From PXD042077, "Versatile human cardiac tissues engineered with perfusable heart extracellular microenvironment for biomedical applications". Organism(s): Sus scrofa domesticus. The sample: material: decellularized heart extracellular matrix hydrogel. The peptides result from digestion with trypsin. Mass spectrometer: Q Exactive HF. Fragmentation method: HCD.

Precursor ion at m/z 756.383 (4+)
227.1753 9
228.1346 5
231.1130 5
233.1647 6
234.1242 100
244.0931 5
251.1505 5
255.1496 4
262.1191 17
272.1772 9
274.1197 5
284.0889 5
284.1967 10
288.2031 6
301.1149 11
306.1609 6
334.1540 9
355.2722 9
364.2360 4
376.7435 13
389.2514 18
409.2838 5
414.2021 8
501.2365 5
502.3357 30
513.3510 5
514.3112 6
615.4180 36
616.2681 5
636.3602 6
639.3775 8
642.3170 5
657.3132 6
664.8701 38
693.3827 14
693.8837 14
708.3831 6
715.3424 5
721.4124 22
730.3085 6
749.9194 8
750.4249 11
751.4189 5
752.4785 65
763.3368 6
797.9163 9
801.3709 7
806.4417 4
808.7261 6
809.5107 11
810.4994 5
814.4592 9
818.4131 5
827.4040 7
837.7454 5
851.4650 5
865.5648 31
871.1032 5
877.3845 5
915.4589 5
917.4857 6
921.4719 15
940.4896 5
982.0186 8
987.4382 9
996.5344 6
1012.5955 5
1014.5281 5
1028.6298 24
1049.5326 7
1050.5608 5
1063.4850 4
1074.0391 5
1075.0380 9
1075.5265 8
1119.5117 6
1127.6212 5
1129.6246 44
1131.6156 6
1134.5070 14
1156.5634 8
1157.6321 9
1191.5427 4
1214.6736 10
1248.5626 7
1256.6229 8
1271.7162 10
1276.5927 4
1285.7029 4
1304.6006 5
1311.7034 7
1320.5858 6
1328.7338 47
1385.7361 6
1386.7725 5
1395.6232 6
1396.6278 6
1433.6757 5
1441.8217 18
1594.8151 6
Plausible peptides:
1. [+57.0215]-GFGSLNDKGEGEFWLGNEYLHLLTLR | uncertain, 55%
Measured neutral mass: 3021.503 Da
Peak labels:
ion	m/z
y2 +LR	288.2031
y3 +T	389.2514
y4 +L	502.3357
y5 +L	615.4180
y6 +H	752.4785
y6^2	376.7435
y7 +L	865.5648
y8 +Y	1028.6298
y10 +NE	1271.7162
y10^2	636.3602
y11 +G	1328.7338
y11^2	664.8701
y12 +L	1441.8217
y12^2	721.4124
y13^2 +W	814.4592
b2 +[+57.0215]-GF	262.1191
b11	1119.5117
b12 +E	1248.5626
b13 +F	1395.6232
y11-NH3	1311.7034
b6-NH3	616.2681
b7-H2O	730.3085
a2	234.1242
internal LL	227.1753
internal LN	228.1346
internal NE	244.0931
internal LH	251.1505
internal GNE	301.1149
internal FW-CO	306.1609
internal FW	334.1540
internal LHL	364.2360
internal LGNE	414.2021
b13 M+1	1396.6278